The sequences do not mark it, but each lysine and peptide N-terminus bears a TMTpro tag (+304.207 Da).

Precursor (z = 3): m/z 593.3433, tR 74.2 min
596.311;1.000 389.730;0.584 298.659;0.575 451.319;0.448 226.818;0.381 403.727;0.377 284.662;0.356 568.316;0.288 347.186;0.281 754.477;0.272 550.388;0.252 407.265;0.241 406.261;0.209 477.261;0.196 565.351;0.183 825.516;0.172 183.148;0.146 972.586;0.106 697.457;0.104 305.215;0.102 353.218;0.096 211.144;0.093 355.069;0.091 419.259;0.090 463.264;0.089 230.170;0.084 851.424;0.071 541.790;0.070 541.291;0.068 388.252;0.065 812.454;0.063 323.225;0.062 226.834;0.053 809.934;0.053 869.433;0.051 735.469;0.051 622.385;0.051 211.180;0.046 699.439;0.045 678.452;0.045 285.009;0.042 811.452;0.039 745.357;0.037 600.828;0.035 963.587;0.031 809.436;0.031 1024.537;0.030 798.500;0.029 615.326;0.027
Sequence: D[-18.0106]GHPLFAGFVK, probability 0.85
Modifications: dehydration on D1
Chemical formula: C73[13C]14H130N16[15N]4O19
Error: -5.1 ppm
Share of listed intensity explained: 58%
Backbone bonds with an ion: 8 of 10
Observed mass: 1777.008 Da
Residues the ladder does not order: D1-H3
Peak identities:
451.319	y1
550.388	y2
697.457	y3
754.477	y4
825.516	y5
972.586	y6
596.311	b3
298.659	b3^2+
347.186	b4^2+
403.727	b5^2+
477.261	b6^2+
541.291	b8^2+
568.316	a3
183.148	int(PL-28)
211.144	int(PL)
305.215	cleaved tag
541.790	b8^2+ isotope

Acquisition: Digestion: trypsin. Data acquired on Orbitrap Fusion Lumos.